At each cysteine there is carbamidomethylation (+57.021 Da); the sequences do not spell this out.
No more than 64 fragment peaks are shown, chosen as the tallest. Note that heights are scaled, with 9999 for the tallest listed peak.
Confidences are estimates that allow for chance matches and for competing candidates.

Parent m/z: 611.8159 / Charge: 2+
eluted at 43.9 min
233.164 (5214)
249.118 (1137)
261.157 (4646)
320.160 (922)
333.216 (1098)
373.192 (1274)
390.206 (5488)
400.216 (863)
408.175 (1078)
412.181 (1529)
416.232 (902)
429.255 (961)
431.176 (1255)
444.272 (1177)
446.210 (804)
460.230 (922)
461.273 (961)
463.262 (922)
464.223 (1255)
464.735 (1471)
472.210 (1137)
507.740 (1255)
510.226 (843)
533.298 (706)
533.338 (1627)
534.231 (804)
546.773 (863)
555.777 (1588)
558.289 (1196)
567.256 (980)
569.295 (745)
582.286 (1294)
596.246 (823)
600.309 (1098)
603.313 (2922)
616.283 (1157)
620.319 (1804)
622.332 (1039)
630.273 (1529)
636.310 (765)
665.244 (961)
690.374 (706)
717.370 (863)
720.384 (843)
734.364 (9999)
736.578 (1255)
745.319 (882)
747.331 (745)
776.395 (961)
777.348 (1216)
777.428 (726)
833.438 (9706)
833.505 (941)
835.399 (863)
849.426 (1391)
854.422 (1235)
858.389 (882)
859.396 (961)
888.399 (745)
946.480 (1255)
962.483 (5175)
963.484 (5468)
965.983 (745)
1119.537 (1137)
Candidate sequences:
* LFEVNSAEVSK (prob. 99%)
Molecular formula: C54H87N13O19
Matched intensity: 49%
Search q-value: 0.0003
Observed mass: 1221.617 Da
Annotated peaks: 233.164: a2 | 261.157: b2 | 333.216: y3 | 390.206: b3 | 533.298: y5 | 546.773: y10-NH3^2 | 603.313: b5 | 620.319: y6 | 734.364: y7 | 833.438: y8 | 962.483: y9 | 963.484: y9 iso1

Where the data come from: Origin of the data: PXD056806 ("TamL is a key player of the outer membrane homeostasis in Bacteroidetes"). The sample was sourced from Flavobacterium johnsoniae. Sample conditions: medium: CYE medium. Cleavage enzyme: trypsin. Note that the instrument was timsTOF Pro.